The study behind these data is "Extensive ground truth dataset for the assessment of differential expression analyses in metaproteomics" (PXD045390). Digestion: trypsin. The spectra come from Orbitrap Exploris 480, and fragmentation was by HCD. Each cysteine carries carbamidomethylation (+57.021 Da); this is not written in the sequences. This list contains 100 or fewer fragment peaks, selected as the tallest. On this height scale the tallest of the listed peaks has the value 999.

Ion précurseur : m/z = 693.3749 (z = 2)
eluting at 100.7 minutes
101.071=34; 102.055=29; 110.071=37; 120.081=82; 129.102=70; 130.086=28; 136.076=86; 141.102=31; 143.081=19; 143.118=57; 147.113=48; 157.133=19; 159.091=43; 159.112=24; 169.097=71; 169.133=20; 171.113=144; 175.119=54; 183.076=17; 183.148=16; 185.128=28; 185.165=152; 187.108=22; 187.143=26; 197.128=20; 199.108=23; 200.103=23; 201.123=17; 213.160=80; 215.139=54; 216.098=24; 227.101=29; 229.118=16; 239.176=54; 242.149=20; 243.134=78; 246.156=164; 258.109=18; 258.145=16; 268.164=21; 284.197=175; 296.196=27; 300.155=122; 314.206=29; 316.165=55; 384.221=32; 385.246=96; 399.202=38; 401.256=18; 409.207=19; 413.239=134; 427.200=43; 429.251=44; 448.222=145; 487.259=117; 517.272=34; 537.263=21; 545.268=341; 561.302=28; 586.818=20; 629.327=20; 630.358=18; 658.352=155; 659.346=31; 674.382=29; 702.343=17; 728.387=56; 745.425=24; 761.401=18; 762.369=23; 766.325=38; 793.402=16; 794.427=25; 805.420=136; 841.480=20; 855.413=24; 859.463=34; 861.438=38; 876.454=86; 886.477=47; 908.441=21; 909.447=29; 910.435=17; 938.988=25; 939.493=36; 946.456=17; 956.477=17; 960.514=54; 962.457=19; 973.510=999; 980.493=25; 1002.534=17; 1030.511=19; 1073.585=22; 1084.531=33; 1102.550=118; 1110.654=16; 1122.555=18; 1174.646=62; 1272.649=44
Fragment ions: y(1)+ 175.12 | y(2)+ 246.16 | y(5)+ 545.27 | y(6)+ 658.35 | y(7)+ 805.42 | y(8)+ 876.45 | y(9)+ 973.51 | y(9)++ 487.26 | y(10)+ 1102.55 | y(12)+ 1272.65 | b(2)+ 171.11 | b(3)+ 284.20 | b(4)+ 413.24 | b(8)+ 841.48 | y(9)-NH3+ 956.48 | a(2)+ 143.12 | a(4)+ 385.25 | internal-PA-CO 141.10 | internal-PA 169.10 | internal-EP-CO 199.11 | internal-IE-CO 215.14 | internal-EP 227.10 | internal-IE 243.13 | internal-GIE 300.16 | internal-PAF 316.17 | internal-PAFL 429.25 | immonium E 102.06 | immonium F 120.08
First choice: IGIEPAFLPSDAR [high, 99%]
Calculated mass: 1384.7351 Da; Matched intensity: 60%; Bonds covered: 10 of 12; Stretches of unproven order: P9-D11
Further peaks fit a co-eluting peptide: VITLTNALLPGM[Oxidation]K (2+), giving y(1)+ 147.11 | b(2)+ 213.16 | b(3)+ 314.21 | y(4)+ 448.22 | y(5)+ 561.30 | y(7)+ 745.43 | y(9)+ 960.51 | y(11)+ 1174.65